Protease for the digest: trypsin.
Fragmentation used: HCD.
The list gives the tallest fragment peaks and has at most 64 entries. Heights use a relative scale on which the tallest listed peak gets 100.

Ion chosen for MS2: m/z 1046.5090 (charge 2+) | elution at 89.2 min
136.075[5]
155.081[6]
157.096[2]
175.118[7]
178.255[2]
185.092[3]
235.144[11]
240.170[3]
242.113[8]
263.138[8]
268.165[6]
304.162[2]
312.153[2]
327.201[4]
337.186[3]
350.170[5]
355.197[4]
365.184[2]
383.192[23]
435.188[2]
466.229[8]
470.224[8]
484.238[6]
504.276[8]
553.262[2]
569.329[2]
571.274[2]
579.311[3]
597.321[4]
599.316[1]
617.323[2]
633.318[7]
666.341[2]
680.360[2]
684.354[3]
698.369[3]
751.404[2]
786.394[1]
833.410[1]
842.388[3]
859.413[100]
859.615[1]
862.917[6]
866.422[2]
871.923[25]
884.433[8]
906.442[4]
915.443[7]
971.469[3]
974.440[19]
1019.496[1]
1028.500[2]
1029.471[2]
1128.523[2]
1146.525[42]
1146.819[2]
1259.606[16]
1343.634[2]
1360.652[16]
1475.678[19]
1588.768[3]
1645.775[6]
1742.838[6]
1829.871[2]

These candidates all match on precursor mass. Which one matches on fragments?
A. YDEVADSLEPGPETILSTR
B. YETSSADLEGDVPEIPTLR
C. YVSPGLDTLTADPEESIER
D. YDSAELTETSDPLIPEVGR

(C)
Ion matches (b and y): 1 for A, 1 for B, 18 for C and 1 for D.

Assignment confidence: 99%
Fragment matches:
175.118  y1
304.162  y2
504.276  y4
633.318  y5
859.413  y7
974.440  y8
1146.525  y10
1259.606  y11
1360.652  y12
1475.678  y13
1645.775  y15
1742.838  y16
871.923  y16 2+
1829.871  y17
915.443  y17 2+
263.138  b2
350.170  b3
617.323  b6
842.388  y7-NH3
1128.523  y10-H2O
1343.634  y12-NH3
862.917  y16-H2O 2+
906.442  y17-H2O 2+
599.316  b6-H2O
235.144  a2
155.081  internal-PG
157.096  internal-SP-CO
185.092  internal-SP
242.113  internal-SPG
268.165  internal-PGL
355.197  internal-SPGL
383.192  internal-PGLD
484.238  internal-PGLDT
597.321  internal-PGLDTL
136.075  imm Y